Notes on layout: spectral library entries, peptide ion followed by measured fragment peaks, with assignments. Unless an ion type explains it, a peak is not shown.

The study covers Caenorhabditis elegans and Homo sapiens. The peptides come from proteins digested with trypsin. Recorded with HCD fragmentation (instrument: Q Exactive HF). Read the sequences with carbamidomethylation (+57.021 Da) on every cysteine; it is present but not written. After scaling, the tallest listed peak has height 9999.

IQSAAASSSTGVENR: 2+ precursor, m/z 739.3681
159.077 ... 966 int(SA)
175.119 ... 4460 y(1)
225.124 ... 1524 b(2)-NH3
230.114 ... 1335 int(SAA)
242.150 ... 5704 b(2)
258.145 ... 1177 int(TGV)
289.162 ... 1820 y(2)
311.172 ... 1356 b(3)-H2O
329.183 ... 1470 b(3)
358.174 ... 1066 int(QSAA)
382.208 ... 1282 b(4)-H2O
574.301 ... 932 y(5)
673.818 ... 924 y(14)-H2O^2
675.336 ... 1694 y(6)
762.370 ... 1027 y(7)
849.406 ... 2919 y(8)
936.435 ... 6275 y(9)
1007.471 ... 5519 y(10)
1078.513 ... 4428 y(11)
1149.546 ... 2239 y(12)
1236.586 ... 9999 y(13)
Est. probability: 99%

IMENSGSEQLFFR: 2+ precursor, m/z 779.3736
120.081 ... 3618 imm F
175.119 ... 5580 y(1)
217.137 ... 9999 a(2)
245.132 ... 3313 b(2)
261.091 ... 1527 int(ME)
322.187 ... 1894 y(2)
469.257 ... 2715 y(3)
582.341 ... 1535 y(4)
710.400 ... 1471 y(5)
926.477 ... 1611 y(7)
983.497 ... 4170 y(8)
1070.530 ... 3574 y(9)
1184.572 ... 4167 y(10)
1296.586 ... 1560 y(11)-NH3
1313.612 ... 4917 y(11)
Est. probability: 99%